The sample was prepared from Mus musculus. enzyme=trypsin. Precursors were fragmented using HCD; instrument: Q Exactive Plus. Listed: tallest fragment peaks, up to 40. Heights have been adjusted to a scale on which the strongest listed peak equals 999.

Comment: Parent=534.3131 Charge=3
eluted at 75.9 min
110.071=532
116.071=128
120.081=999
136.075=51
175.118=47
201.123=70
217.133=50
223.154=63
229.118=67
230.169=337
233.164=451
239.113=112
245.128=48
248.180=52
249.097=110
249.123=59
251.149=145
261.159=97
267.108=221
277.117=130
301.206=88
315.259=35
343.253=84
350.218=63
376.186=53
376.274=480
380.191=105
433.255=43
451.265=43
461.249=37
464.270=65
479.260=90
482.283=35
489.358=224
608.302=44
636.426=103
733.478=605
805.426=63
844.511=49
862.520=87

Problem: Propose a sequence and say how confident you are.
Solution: {"LFEVLHEPFLK(+229.16)": "99%"}

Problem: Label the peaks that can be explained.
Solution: 120.081 (imm F), 733.478 (y4), 110.071 (imm H), 376.274 (y1), 233.164 (a2), 230.169 (tag ion), 489.358 (y2), 267.108 (int. HE), 251.149 (int. LH), 277.117 (int. FE), 239.113 (int. HE-CO), 249.097 (int. HE-H2O), 380.191 (int. LHE), 636.426 (y3), 261.159 (b2), 479.260 (int. EVLH), 862.520 (y5), 201.123 (int. EV-CO), 229.118 (int. EV), 350.218 (int. VLH), 223.154 (int. LH-CO), 249.123 (int. FE-CO), 376.186 (int. FEV), 217.133 (int. PF-CO), 844.511 (y5-H2O), 245.128 (int. PF)

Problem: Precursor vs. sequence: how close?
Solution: By calculation the m/z is 534.3149, which means an error of -3.3 ppm.